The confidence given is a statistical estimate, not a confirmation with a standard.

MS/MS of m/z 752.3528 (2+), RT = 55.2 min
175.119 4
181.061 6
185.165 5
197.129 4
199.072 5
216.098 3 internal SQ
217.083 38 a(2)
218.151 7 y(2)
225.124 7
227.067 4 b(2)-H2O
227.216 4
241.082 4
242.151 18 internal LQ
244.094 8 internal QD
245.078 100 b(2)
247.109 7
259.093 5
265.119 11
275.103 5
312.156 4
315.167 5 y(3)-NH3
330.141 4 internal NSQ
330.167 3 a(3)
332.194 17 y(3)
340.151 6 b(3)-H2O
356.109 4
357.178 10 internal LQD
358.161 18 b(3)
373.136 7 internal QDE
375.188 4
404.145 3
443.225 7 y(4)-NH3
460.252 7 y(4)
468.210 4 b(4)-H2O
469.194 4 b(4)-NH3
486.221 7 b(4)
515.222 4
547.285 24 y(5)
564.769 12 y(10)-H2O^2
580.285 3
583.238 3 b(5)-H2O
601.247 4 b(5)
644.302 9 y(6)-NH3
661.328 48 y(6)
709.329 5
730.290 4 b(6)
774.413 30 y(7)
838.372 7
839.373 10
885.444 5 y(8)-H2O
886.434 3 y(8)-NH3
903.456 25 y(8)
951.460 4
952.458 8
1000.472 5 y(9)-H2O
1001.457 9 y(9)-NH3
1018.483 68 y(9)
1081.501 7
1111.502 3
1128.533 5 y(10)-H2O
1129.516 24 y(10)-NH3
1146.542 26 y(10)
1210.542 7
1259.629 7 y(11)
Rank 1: DELQDEINSQNAK
Confidence in the match: 99%
Elemental formula: C60H98N18O27 | Calculated mass: 1502.6849 Da | Mass error: +4.1 ppm | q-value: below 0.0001 | Protein match: Myosin-9a isoform X1 (myh9a, A0A8M2BD16)
Probable co-eluting peptide: EYEELEENYQR [z=2] - y(1) at 175.119 | y(4) at 580.285 | y(5) at 709.329 | y(6) at 838.372 | y(7) at 951.460

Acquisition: Organism of origin: Danio rerio. Protease: trypsin. The technique used to fragment the peptides was HCD.